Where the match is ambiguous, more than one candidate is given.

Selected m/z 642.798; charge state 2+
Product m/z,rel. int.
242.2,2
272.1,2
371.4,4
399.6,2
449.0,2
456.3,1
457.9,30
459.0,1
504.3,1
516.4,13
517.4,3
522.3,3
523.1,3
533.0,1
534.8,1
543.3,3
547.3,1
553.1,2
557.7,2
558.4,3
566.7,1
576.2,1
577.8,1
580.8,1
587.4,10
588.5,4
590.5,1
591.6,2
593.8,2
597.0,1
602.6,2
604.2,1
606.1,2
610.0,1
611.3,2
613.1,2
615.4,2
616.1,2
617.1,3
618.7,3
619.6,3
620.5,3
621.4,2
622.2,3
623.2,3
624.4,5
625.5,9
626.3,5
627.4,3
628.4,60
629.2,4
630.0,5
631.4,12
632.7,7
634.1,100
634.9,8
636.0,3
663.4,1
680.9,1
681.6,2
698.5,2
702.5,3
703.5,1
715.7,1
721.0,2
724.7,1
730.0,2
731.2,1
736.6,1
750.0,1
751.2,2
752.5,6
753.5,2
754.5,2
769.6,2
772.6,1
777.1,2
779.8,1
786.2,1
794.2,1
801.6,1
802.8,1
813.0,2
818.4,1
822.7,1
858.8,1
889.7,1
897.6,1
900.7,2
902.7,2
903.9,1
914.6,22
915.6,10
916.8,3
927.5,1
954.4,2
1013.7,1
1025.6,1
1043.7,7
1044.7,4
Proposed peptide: QIEPDDAPM[Oxidation]PR
ID confidence: firm, 99%
Other possibilities: none close
Mods: oxidation on M9
Formula: C53H85N15O20S
Cleavages seen: 5 of 10
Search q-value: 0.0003
Neutral mass: 1283.581 Da
Stretches of unproven order: Q1-I2, P4-D5, P8-R11
Peak assignments: b2 242.2 | b3 371.4 | y8++ 457.9 | y4 516.4 | y4 iso1 517.4 | y5 587.4 | y5 iso1 588.5 | parent-H2O++ 634.1 | b6 698.5 | y6 702.5 | y6 iso1 703.5 | b7-NH3 752.5 | b7-NH3 iso1 753.5 | y8 914.6 | y8 iso1 915.6 | y9 1043.7 | y9 iso1 1044.7

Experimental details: The sample was taken from Selaginella moellendorffii. Experimental condition: run type: fraction series; material: green tissue; extract: native protein extract, size exclusion chromatography; fraction: SEC fraction 06. The sample was digested using trypsin. Data were collected on Orbitrap Fusion Lumos. Fragment masses are of low resolution, good to about 0.5 m/z.